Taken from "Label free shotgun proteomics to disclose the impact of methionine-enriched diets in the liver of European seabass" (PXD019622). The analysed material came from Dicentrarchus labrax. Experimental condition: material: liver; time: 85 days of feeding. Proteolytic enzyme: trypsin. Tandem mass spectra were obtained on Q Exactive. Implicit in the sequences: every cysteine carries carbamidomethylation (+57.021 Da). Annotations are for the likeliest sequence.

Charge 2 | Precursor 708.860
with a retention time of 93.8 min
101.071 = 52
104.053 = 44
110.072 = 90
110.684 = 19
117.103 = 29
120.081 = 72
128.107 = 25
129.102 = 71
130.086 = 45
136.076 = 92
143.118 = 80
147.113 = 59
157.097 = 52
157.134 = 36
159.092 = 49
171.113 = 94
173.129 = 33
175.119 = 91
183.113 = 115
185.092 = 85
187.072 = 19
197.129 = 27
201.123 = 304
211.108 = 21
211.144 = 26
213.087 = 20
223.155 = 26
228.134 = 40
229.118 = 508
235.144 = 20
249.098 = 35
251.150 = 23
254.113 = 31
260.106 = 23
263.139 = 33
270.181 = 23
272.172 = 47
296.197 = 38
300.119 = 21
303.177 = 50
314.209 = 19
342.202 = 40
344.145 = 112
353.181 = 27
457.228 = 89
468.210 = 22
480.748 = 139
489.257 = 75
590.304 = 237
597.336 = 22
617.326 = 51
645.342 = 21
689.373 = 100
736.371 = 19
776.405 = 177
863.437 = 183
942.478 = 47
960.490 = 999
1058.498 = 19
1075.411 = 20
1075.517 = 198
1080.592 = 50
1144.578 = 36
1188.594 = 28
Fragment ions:
y1	175.119
y2	303.177
y3	489.257
y4	590.304
y5	689.373
y6	776.405
y7	863.437
y8	960.490
y8++	480.748
y9	1075.517
y10	1188.594
b2	229.118
b3	342.202
b4	457.228
y8-H2O	942.478
y9-NH3	1058.498
b2-H2O	211.108
a2	201.123
a3	314.209
PS-CO internal	157.097
PS internal	185.092
DP internal	213.087
DPS internal	300.119
DID internal	344.145
Imm-Q	101.071
Imm-W	159.092
Sequence: LDIDPSSVTWQR (very high, 99%)
Elemental formula: C62H97N17O21; Theoretical neutral mass: 1415.7045 Da; Share of listed intensity explained: 70%; Cleavages seen: 10 of 11; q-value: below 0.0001; Measured neutral mass: 1415.705 Da; Order not fixed by the main ion series: L1-D2